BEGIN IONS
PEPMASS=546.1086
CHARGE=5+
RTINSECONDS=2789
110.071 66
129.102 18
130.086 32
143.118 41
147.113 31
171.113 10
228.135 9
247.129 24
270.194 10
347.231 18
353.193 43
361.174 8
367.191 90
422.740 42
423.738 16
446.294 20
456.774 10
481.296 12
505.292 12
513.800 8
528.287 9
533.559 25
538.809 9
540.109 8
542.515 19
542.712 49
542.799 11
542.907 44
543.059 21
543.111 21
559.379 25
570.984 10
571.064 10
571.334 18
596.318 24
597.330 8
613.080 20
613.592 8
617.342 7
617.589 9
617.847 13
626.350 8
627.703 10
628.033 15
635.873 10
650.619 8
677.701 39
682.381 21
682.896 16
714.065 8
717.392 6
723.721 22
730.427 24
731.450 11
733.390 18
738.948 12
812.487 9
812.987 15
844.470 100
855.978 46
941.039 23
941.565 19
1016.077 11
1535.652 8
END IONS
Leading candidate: RLPNN(deam)HIGISFIPREVGEHLVSIK, favoured, 65% or RLPN(deam)NHIGISFIPREVGEHLVSIK, outside chance, 30%
Too few site-determining ions to place the modification firmly.
Species: Homo sapiens
Observed mass: 2725.507 Da
Peak labels for the first candidate:
* 147.113 = y1
* 347.231 = y3
* 446.294 = y4
* 559.379 = y5
* 855.978 = y15++
* 570.984 = y15+++
* 941.039 = y17++
* 627.703 = y17+++
* 270.194 = b2
* 481.296 = b4
* 596.318 = b5
* 367.191 = b6++
* 423.738 = b7++
* 682.381 = b12++
* 677.701 = b18+++
* 129.102 = y1-H2O
* 130.086 = y1-NH3
* 730.427 = y13-NH3++
* 542.515 = p-H2O^5
* 542.712 = p-NH3^5
* 143.118 = internal IG-CO
* 171.113 = internal IG
* 110.071 = immonium H
* 628.033 = y17+++ 13C

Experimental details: The sample derives from Homo sapiens. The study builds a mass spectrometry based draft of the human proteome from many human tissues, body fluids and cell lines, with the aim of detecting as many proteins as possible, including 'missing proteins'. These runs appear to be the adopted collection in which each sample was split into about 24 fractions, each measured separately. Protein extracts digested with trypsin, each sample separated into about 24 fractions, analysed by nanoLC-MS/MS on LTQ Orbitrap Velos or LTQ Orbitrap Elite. The proteins had been digested by trypsin. Frag. method: HCD.